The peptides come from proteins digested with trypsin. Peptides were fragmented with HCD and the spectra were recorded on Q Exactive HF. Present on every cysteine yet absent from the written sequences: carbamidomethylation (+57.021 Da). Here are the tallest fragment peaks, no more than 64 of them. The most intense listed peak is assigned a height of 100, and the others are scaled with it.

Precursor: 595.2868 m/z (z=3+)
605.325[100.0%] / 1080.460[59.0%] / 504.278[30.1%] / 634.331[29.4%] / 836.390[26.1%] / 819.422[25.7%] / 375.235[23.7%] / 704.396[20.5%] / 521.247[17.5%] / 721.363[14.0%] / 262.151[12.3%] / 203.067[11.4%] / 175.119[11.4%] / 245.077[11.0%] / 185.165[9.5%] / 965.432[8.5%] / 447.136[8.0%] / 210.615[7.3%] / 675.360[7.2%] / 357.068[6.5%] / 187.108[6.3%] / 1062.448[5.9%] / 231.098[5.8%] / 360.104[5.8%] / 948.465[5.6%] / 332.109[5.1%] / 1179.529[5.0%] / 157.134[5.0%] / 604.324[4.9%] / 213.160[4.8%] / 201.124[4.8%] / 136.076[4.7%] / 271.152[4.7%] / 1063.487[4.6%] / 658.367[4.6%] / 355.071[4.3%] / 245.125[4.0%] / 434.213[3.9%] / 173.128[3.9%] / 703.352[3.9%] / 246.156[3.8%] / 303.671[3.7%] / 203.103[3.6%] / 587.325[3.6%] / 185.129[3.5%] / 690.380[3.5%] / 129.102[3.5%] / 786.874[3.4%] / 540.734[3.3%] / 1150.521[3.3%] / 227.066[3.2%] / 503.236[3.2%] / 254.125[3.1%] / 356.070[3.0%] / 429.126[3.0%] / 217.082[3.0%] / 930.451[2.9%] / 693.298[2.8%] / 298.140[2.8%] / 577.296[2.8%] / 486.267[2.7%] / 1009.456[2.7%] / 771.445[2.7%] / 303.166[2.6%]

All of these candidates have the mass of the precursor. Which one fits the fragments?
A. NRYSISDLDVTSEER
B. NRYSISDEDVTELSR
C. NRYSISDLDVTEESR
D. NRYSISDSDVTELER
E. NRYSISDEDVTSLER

(B)

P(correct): 98%
Peak annotations: y1 at 175.119; y2 at 262.151; y3 at 375.235; y4 at 504.278; y5 at 605.325; y5++ at 303.166; y6 at 704.396; y7 at 819.422; y8 at 948.465; y9 at 1063.487; y10 at 1150.521; b2 at 271.152; b3 at 434.213; b4 at 521.247; b5 at 634.331; b6 at 721.363; b7 at 836.390; b8 at 965.432; b9 at 1080.460; b9++ at 540.734; b10 at 1179.529; y2-NH3 at 245.125; y4-H2O at 486.267; y8-H2O at 930.451; b2-NH3 at 254.125; b4-H2O at 503.236; b6-H2O at 703.352; b9-H2O at 1062.448; int SI-CO at 173.128; int SI at 201.124; int SD at 203.067; int TE-CO at 203.103; int DE-CO at 217.082; int DE-H2O at 227.066; int TE at 231.098; int DE at 245.077; int SDE at 332.109; int DED at 360.104; int SDED at 447.136; Y immonium at 136.076